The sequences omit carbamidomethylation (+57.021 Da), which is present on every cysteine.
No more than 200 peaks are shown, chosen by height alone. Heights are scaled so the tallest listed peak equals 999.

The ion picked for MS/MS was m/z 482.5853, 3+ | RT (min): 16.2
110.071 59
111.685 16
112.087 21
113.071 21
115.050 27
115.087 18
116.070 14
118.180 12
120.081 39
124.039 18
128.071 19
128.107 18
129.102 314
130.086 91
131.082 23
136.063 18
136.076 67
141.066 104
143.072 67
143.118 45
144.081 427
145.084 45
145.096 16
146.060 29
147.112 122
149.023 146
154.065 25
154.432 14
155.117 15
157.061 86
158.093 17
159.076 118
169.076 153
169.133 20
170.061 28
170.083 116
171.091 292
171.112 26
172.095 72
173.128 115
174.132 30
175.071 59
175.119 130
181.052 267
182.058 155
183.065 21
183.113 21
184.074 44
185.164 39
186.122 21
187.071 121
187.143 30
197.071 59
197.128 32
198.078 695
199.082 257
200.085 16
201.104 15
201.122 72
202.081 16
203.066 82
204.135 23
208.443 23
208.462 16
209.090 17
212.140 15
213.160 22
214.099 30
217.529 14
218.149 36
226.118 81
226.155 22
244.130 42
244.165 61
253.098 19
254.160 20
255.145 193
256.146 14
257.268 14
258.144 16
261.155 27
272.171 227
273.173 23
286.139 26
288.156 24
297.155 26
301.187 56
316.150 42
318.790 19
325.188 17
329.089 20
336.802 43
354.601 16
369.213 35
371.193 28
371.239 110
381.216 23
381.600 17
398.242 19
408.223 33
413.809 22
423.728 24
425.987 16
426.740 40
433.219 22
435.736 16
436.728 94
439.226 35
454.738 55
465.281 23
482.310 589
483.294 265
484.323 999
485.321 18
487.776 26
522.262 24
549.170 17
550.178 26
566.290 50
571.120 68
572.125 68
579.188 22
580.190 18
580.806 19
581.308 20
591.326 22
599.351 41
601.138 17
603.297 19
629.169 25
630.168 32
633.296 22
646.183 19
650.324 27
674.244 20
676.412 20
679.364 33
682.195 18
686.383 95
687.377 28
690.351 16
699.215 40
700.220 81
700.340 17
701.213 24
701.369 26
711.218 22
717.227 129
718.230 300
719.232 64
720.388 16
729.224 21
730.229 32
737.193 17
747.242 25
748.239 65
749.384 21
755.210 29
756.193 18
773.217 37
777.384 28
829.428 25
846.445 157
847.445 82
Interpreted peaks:
147.112,y1
204.135,y2
261.155,y3
131.082,y3^2
408.223,y4
522.262,y5
650.324,y6
846.445,y8
423.728,y8^2
487.776,y9^2
580.806,y11^2
187.071,b2
286.139,b3
129.102,y1-H2O
130.086,y1-NH3
186.122,y2-H2O
244.130,y3-NH3
633.296,y6-NH3
159.076,a2
258.144,a3
120.081,immonium F
581.308,y11^2 iso1
847.445,y8 iso1
Proposed sequence: GEVADKPVQNFGGK (strong, 90%)
Calculated mass: 1444.7310 Da | Mass error: +2.1 ppm | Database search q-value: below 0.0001 | Neutral mass: 1444.734 Da

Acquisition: Proteins were digested with trypsin. Fragmentation: HCD; instrument: Q Exactive.